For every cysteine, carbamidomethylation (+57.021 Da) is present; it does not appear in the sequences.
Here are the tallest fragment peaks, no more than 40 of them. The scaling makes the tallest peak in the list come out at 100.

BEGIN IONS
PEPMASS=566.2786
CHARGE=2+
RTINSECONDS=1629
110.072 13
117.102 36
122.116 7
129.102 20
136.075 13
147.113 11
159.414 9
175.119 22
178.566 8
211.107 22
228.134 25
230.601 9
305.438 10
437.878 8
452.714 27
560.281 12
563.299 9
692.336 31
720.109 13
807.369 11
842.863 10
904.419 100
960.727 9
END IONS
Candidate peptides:
1. VQPDEGVTMR [high, 99%]
Mods: none; Molecular formula: C46H78N14O17S; Error: +3.2 ppm; Share of listed intensity explained: 57%; Bonds covered: 5 of 9; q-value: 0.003; Measured neutral mass: 1130.543 Da; Residues the ladder does not order: V1-Q2, G6-M9
Identified fragments: y8 (904.419), y6 (692.336), y8^2+ (452.714), b2 (228.134), y1 (175.119), b2-NH3 (211.107), y7 (807.369), y5 (563.299)

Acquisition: Enzyme used for proteolysis: trypsin. MS instrument: Q Exactive | fragmentation: HCD.